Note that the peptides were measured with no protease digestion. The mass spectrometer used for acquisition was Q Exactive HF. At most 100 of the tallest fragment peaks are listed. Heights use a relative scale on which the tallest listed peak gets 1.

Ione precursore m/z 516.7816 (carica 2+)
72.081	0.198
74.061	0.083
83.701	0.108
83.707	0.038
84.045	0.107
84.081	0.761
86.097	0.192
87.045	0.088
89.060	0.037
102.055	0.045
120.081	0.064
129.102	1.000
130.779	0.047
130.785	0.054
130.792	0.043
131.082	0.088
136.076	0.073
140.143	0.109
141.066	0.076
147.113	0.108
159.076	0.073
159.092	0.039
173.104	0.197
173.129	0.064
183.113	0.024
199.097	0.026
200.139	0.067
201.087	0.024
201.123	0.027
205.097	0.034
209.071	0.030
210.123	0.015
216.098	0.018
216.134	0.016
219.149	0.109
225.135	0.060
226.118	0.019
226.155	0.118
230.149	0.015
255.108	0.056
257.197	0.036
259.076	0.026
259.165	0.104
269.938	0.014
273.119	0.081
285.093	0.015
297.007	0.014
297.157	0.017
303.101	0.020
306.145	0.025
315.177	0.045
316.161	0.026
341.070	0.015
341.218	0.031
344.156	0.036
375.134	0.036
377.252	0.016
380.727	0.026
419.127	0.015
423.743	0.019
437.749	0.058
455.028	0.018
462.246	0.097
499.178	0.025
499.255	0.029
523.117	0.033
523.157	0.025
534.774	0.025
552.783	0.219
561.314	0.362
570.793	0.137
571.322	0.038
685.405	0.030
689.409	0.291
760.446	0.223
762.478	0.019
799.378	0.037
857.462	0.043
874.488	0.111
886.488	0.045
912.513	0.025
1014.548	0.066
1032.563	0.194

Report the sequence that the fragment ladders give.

Precursor at m/z 516.7816 and 2+, hence neutral mass 1031.549 Da.

Reading from the C-terminal end, the y series starts at water plus a proton (19.018):
y1 205.097: +186.079 = W
y2 306.145: +101.048 = T
y3 462.246: +156.101 = R
y4 561.314: +99.068 = V
y5 689.409: +128.095 = K
y6 760.446: +71.037 = A
y7 874.488: +114.042 = N
Delta (MH+ - last y): 158.07 = a gap that fits A + S, or G + T (order open)

b-ion ladder, read starting at the N-terminus, from a single proton (1.007):
b2 159.076: +158.069 = a gap that fits A + S, or G + T (order open)
b3 273.119: +114.043 = N
b4 344.156: +71.037 = A
b6 571.322: +227.166 = a gap that fits K + V (order open)
Mass difference, last b ion to MH+ minus H2O: 443.22 = an unresolved gap

Sequence with mass gaps: [gap 158.069]NAKVRTW.

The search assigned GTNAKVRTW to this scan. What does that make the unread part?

Gap 158.069 -> GT (158.069)
The peptide's calculated mass is 1031.551 Da.

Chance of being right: 0.99
Fragment annotation: 72.081 immonium V | 74.061 immonium T | 84.081 immonium K-17 | 131.082 a(2) | 141.066 b(2)-18 | 159.076 b(2) | 159.092 immonium W | 205.097 y(1) | 255.108 b(3)-18 | 273.119 b(3) | 306.145 y(2) | 316.161 a(4) | 344.156 b(4) | 380.727 y(6)(2+) | 437.749 y(7)(2+) | 462.246 y(3) | 561.314 y(4) | 571.322 b(6) | 689.409 y(5) | 760.446 y(6) | 857.462 y(7)-17 | 874.488 y(7) | 1032.563 prec